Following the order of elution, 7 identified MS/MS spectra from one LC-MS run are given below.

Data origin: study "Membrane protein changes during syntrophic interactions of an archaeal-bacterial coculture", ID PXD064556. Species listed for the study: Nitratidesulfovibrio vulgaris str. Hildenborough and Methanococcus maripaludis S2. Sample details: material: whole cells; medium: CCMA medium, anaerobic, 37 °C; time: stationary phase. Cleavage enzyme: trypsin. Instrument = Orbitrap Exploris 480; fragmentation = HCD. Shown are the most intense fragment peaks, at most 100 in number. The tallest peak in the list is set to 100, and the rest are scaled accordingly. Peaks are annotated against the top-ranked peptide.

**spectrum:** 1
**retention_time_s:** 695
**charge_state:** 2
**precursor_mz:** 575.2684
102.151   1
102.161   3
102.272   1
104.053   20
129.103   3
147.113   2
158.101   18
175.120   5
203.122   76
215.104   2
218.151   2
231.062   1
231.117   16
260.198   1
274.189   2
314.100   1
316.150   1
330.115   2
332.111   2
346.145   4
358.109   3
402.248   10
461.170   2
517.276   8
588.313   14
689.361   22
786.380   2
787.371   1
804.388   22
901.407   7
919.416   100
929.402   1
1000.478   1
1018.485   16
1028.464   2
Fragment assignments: 104.05 -> imm(M); 175.12 -> y1; 203.12 -> a2; 215.10 -> int. VD; 231.06 -> int. DD; 231.12 -> b2; 274.19 -> y2; 314.10 -> int. DDT-H2O; 332.11 -> int. DDT; 346.15 -> b3; 402.25 -> y3; 461.17 -> b4; 517.28 -> y4; 588.31 -> y5; 689.36 -> y6; 786.38 -> y7-H2O; 804.39 -> y7; 901.41 -> y8-H2O; 919.42 -> y8; 1000.48 -> y9-H2O; 1018.49 -> y9
Candidate: MVDDTADQVR 99%
Theoretical neutral mass: 1148.5132 Da
Organism: Nitratidesulfovibrio vulgaris

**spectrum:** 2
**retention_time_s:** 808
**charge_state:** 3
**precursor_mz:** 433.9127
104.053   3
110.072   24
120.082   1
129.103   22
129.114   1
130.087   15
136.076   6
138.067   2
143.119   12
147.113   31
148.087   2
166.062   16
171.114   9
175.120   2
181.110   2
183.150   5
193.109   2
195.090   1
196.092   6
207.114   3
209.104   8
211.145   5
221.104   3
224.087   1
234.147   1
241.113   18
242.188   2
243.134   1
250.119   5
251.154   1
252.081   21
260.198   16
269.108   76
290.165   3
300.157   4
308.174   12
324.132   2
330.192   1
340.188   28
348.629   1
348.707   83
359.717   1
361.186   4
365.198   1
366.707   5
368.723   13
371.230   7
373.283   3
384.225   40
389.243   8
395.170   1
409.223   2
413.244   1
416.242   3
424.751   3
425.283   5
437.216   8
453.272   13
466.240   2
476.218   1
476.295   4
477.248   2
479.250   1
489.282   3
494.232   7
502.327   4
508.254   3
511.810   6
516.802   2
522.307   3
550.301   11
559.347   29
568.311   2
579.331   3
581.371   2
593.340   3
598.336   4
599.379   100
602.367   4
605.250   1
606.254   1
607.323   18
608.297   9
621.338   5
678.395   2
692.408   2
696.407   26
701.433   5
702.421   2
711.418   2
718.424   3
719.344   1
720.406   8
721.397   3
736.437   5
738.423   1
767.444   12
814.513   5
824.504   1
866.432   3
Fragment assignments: 110.07 -> imm(H); 129.11 -> imm(R); 136.08 -> imm(Y); 175.12 -> y1; 250.12 -> a2; 361.19 -> y3; 476.30 -> y8^2; 489.28 -> y4; 511.81 -> y9^2; 593.34 -> y10^2; 602.37 -> y5; 701.43 -> y6; 814.51 -> y7
Candidate: NYAHIVLKGER 90%
Theoretical neutral mass: 1298.7095 Da
Organism: Nitratidesulfovibrio vulgaris
Further peaks fit a co-eluting peptide: MHPIEIK, 2+, precursor 434.24. Ions: 147.11 -> y1; 260.20 -> y2; 269.11 -> b2; 389.24 -> y3; 502.33 -> y4; 599.38 -> y5; 736.44 -> y6

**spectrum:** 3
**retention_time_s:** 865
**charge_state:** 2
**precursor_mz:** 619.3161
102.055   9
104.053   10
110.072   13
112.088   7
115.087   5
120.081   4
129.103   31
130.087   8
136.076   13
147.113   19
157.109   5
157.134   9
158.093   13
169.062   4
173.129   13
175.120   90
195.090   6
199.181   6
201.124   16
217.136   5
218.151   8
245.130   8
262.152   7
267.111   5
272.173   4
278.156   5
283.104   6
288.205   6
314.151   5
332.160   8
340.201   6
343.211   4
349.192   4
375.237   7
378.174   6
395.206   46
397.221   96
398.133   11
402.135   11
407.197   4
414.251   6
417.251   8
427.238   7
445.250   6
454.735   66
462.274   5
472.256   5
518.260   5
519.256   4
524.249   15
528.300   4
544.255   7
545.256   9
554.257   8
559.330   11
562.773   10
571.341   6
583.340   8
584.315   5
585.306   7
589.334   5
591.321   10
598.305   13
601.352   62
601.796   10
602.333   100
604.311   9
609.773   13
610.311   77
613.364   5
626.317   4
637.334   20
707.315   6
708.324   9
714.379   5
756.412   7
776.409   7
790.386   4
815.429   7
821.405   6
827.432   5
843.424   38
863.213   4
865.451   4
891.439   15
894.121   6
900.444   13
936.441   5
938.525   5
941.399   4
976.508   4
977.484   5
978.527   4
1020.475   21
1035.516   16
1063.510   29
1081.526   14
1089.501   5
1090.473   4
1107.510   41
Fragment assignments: 102.06 -> imm(E); 112.09 -> imm(R-NH3); 136.08 -> imm(Y); 157.11 -> y1-H2O; 158.09 -> y1-NH3; 173.13 -> a2; 175.12 -> y1; 201.12 -> b2; 395.21 -> y3; 397.22 -> y6^2; 454.74 -> y7^2; 519.26 -> y8^2; 524.25 -> y4; 554.26 -> y9-NH3^2; 562.77 -> y9^2; 610.31 -> parent-H2O^2; 637.33 -> y5; 714.38 -> b6; 776.41 -> y6-NH3; 815.43 -> a7; 843.42 -> b7; 891.44 -> y7-NH3; 900.44 -> b8; 1020.48 -> y8-NH3; 1035.52 -> a9; 1063.51 -> b9; 1107.51 -> y9-NH3
Candidate: LSEDRIEGYR 99%
Theoretical neutral mass: 1236.6099 Da
Organism: Nitratidesulfovibrio vulgaris

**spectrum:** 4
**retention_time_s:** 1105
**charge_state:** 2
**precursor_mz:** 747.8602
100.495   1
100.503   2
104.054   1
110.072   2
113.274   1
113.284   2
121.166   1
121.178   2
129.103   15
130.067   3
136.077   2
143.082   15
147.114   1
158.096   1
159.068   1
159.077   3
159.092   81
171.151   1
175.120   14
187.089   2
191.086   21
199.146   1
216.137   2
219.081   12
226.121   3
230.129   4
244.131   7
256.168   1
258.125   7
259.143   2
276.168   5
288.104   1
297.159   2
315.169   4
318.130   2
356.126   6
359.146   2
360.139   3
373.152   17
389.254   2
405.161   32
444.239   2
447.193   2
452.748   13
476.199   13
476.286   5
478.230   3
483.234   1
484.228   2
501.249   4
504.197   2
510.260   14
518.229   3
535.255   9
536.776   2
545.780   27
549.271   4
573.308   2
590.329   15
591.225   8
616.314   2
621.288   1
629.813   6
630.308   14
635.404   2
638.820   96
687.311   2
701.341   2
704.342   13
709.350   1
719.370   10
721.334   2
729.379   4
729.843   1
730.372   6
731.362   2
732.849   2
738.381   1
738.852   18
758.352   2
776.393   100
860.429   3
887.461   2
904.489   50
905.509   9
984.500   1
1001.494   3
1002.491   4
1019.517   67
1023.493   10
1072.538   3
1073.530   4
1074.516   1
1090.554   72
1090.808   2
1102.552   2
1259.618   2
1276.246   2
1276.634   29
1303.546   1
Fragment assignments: 104.05 -> imm(M); 159.09 -> imm(W); 175.12 -> y1; 191.09 -> a2; 216.14 -> int. DK-CO; 219.08 -> b2; 230.13 -> int. WA-CO; 244.13 -> int. DK; 258.13 -> int. WA; 259.14 -> y2-NH3; 276.17 -> y2; 315.17 -> int. ADK; 318.13 -> int. MW; 373.15 -> int. WAD; 389.25 -> y3; 405.16 -> b3; 444.24 -> y8-NH3^2; 452.75 -> y8^2; 476.20 -> b4; 476.29 -> y4; 501.25 -> int. WADK; 504.20 -> int. MWAD; 510.26 -> y9^2; 536.78 -> y10-H2O^2; 545.78 -> y10^2; 573.31 -> y5-NH3; 590.33 -> y5; 591.23 -> b5; 629.81 -> y11-H2O^2; 630.31 -> y11-NH3^2; 638.82 -> y11^2; 704.34 -> y12^2; 719.37 -> y6; 738.85 -> parent-H2O^2; 776.39 -> y7; 887.46 -> y8-NH3; 904.49 -> y8; 1002.49 -> y9-NH3; 1019.52 -> y9; 1072.54 -> y10-H2O; 1073.53 -> y10-NH3; 1090.55 -> y10; 1259.62 -> y11-NH3; 1276.63 -> y11
Candidate: SMWADKGENSLTR 99%
Theoretical neutral mass: 1493.6933 Da
Organism: Methanococcus maripaludis

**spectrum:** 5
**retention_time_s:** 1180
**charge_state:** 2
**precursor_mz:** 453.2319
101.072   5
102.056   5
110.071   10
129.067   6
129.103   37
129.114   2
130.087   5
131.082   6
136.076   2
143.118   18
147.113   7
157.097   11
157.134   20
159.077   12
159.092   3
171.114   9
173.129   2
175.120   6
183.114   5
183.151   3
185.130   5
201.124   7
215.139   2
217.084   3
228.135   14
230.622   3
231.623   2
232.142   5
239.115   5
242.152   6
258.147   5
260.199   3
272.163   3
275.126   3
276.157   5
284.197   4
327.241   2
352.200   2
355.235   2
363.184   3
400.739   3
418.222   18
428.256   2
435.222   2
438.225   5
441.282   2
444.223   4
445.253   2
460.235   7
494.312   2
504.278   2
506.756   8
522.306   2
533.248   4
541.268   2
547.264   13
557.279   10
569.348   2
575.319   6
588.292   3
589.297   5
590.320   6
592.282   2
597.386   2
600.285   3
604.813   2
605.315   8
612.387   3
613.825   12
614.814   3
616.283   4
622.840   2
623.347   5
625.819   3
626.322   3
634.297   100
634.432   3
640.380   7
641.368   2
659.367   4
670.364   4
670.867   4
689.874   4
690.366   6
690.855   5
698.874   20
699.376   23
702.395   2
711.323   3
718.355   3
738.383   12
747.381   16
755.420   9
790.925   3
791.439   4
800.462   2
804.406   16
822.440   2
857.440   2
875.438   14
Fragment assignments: 102.06 -> imm(E); 129.11 -> imm(R); 131.08 -> a2; 159.08 -> b2; 159.09 -> imm(W); 175.12 -> y1; 232.14 -> y2; 258.15 -> int. GIS; 272.16 -> b3; 418.22 -> y3; 444.22 -> parent-H2O^2; 547.26 -> y4; 616.28 -> y5-H2O; 634.30 -> y5; 747.38 -> y6; 804.41 -> y7
Candidate: TGISEWGR 99%
Theoretical neutral mass: 904.4403 Da
Organism: Nitratidesulfovibrio vulgaris
Further peaks fit a co-eluting peptide: AGVALGLLTHHYGNKEK, 4+, precursor 452.75. Ions: 129.07 -> b2; 147.11 -> y1; 228.14 -> b3; 276.16 -> y2; 575.32 -> y5; 738.38 -> y6; 875.44 -> y7

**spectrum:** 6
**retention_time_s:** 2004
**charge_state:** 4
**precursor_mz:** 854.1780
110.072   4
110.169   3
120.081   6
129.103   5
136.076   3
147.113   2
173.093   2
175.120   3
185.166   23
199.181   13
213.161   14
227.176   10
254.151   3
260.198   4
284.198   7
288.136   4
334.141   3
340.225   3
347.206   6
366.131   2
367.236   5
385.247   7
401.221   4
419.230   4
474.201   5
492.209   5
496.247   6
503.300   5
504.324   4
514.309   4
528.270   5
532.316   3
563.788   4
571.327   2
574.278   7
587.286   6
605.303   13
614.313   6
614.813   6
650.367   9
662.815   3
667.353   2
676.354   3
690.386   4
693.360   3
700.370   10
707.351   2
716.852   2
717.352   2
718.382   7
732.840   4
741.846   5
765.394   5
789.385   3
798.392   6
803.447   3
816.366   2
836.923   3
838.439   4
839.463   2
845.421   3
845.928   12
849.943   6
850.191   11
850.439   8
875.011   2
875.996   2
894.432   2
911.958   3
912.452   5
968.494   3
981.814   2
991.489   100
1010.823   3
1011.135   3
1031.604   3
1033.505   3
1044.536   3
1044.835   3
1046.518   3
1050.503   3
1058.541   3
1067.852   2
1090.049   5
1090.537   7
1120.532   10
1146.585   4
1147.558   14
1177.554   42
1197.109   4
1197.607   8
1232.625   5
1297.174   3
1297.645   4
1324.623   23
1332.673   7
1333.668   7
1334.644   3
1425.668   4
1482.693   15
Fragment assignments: 110.07 -> imm(H); 120.08 -> imm(F); 136.08 -> imm(Y); 175.12 -> y1; 185.17 -> a2; 213.16 -> b2; 284.20 -> b3; 367.24 -> b4-H2O; 385.25 -> b4; 798.39 -> y22^3; 838.44 -> y16^2; 911.96 -> y17^2; 912.45 -> y17^2 13C; 968.49 -> y18^2; 1067.85 -> y30^3; 1090.05 -> b21^2; 1146.59 -> y21^2; 1197.11 -> y22^2; 1197.61 -> y22^2 13C; 1232.63 -> y23^2; 1332.67 -> y12; 1333.67 -> y12 13C
Candidate: IVATSYDAEATLNELM(+15.99)GTGKPHYTAFISGPSR 90%
Theoretical neutral mass: 3412.6609 Da
Organism: Nitratidesulfovibrio vulgaris
Further peaks fit a co-eluting peptide: ILGTFGEPEDFGVATR, 2+, precursor 854.94. Ions: 227.18 -> b2; 347.21 -> y3; 503.30 -> y5; 532.32 -> b5; 650.37 -> y6; 718.38 -> b7; 765.39 -> y7; 894.43 -> y8; 991.49 -> y9; 1120.53 -> y10; 1177.55 -> y11; 1324.62 -> y12; 1425.67 -> y13; 1482.69 -> y14

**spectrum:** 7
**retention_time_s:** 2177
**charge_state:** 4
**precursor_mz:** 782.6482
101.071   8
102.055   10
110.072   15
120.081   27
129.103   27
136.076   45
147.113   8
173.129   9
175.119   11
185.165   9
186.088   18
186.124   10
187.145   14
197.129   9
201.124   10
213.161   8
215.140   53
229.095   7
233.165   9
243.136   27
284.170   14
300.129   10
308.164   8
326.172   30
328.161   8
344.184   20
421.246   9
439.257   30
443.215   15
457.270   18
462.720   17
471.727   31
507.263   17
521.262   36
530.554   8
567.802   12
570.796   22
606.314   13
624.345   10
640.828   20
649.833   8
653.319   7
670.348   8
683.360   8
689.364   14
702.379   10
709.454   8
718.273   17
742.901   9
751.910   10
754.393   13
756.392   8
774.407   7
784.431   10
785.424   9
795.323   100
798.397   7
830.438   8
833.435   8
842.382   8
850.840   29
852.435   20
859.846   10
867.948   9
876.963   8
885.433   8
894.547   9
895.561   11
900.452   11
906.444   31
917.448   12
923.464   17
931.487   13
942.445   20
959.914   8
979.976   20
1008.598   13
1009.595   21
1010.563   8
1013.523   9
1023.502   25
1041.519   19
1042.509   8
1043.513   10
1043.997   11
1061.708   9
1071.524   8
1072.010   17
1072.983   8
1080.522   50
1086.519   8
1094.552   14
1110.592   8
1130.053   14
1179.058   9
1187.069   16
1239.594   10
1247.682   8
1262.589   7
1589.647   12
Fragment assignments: 101.07 -> imm(Q); 102.06 -> a1; 110.07 -> imm(H); 120.08 -> imm(F); 129.10 -> y1-H2O; 147.11 -> y1; 215.14 -> a2; 243.14 -> b2; 284.17 -> y2; 326.17 -> b3-H2O; 328.16 -> int. NVN; 344.18 -> b3; 439.26 -> b4-H2O; 457.27 -> b4; 709.45 -> y6; 756.39 -> y14^2; 852.44 -> b8-NH3; 906.44 -> y17^2; 979.98 -> y18^2; 1023.50 -> y19^2; 1071.52 -> y20-H2O^2; 1072.01 -> y20-NH3^2; 1080.52 -> y20^2; 1130.05 -> y21^2; 1187.07 -> y22^2
Candidate: EITLLGQNVNSFGQDSHGDGTTFAQLLHK 90%
Theoretical neutral mass: 3126.5370 Da
Organism: Nitratidesulfovibrio vulgaris